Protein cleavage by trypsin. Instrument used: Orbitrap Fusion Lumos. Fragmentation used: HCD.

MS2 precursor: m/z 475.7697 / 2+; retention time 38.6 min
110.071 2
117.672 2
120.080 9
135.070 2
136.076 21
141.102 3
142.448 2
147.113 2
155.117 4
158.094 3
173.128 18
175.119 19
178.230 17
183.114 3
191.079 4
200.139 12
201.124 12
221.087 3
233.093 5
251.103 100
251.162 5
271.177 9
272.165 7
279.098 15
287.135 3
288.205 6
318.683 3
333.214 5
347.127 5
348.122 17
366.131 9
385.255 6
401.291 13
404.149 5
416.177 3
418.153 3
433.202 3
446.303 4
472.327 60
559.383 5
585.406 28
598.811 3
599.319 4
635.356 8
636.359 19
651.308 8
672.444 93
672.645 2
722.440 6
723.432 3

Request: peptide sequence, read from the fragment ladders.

The precursor, m/z 475.7697 with charge state 2+, has neutral mass 949.525 Da.

y ladder, read from the C-terminal end, beginning with water plus a proton (19.018):
y1 175.119: +156.101 = R
y2 288.205: +113.086 = L/I
y3 401.291: +113.086 = L/I
y4 472.327: +71.036 = A
y5 585.406: +113.079 = L/I
y6 672.444: +87.038 = S
Interval from the last y ion to the full peptide (MH+): 278.09 = maybe D + Y, or M + M(+15.99); order not shown

b series, N-terminal residue first, counted from a proton (1.007):
b2 279.098: +278.091 = maybe D + Y, or F + M, or M + M(+15.99); order not shown
b3 366.131: +87.033 = S

What the steps support is [278.091 Da]SLALLR; they leave the rest open. L stands for leucine or isoleucine, which have the same mass.

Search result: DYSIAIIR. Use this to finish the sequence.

278.091 = DY (calculated 278.090)
Whole peptide: calculated 949.523 Da, measured 949.525.

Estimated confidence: 99%
Labelled peaks:
imm(Y) 136.076
y1-NH3 158.094
int SI-CO 173.128
y1 175.119
int SI-H2O 183.114
int SI 201.124
a2 251.103
y2-NH3 271.177
b2 279.098
y2 288.205
b3-H2O 348.122
b3 366.131
y3 401.291
y4 472.327
y5 585.406
y6 672.444